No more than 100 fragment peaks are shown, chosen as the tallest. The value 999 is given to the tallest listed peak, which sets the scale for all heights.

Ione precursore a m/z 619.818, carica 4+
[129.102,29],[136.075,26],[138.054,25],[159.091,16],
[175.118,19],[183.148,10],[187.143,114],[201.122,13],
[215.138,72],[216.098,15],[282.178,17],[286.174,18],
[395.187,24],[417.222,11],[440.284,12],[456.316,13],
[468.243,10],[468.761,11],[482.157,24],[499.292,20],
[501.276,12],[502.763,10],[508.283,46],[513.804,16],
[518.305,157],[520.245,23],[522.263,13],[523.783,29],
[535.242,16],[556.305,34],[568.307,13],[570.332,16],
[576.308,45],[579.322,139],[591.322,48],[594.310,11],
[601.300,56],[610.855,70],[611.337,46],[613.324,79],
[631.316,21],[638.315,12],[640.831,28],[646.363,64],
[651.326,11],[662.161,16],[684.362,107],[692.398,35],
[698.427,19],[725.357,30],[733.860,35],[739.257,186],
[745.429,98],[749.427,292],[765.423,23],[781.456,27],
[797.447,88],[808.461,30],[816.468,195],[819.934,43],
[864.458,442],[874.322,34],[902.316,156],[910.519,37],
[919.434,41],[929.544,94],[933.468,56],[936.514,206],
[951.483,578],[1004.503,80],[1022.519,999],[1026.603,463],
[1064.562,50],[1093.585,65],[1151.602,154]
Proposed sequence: AM[Oxidation]EALNNKDFDGKPLAVQPFVR 90%
Molecular formula: C110H174N30O33S
Calculated monoisotopic mass: 2475.2580 Da
Intensity explained: 18%
Bonds covered: 7 of 21
Ions assigned: 175.118 = y(1) | 282.178 = int. PLA | 468.243 = b(5)-CH4SO | 501.276 = y(4)-NH3 | 513.804 = y(9)^2+ | 518.305 = y(4) | 646.363 = y(5) | 745.429 = y(6) | 816.468 = y(7) | 929.544 = y(8) | 1026.603 = y(9)

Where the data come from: Source organism: Polytomella sp. SAG 198.80. Conditions of this sample: strain: SAG 198.80; material: cells; medium: HAP medium with acetate (1 gC/L); time: exponential growth phase. The sample was digested using trypsin. Instrument used: Q Exactive HF.